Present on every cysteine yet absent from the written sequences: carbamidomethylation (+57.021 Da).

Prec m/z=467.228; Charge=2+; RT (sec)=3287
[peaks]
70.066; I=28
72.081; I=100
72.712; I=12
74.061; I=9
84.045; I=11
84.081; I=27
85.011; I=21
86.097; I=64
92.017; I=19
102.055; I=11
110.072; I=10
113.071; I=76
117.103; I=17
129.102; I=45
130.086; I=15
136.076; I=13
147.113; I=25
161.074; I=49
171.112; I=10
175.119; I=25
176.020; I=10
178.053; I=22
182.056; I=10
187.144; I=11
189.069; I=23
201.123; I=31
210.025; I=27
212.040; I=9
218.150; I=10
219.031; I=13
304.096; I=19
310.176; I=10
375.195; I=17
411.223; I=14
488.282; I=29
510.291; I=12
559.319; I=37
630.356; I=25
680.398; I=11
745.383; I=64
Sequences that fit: {"GMDAALAER": 0.99}
Chemical formula: C37H64N12O14S | Monoisotopic mass: 932.4386 Da | Share of listed intensity explained: 38% | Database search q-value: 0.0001 | Protein match: MICOS complex subunit Mic60 (Mitofilin, P91928) | Protein's organism: Drosophila melanogaster
What each peak is: 175.119 is y1, 375.195 is y3, 488.282 is y4, 559.319 is y5, 630.356 is y6, 745.383 is y7, 189.069 is b2, 304.096 is b3, 161.074 is a2, 84.045 is imm(E-H2O), 86.097 is imm(L/I), 102.055 is imm(E)

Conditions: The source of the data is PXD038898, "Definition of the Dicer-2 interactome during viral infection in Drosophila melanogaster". This one is from Drosophila melanogaster. Experimental condition: material: whole adult flies; extract: anti-GFP immunoprecipitate. The proteins were cleaved with trypsin. Spectra from Q Exactive.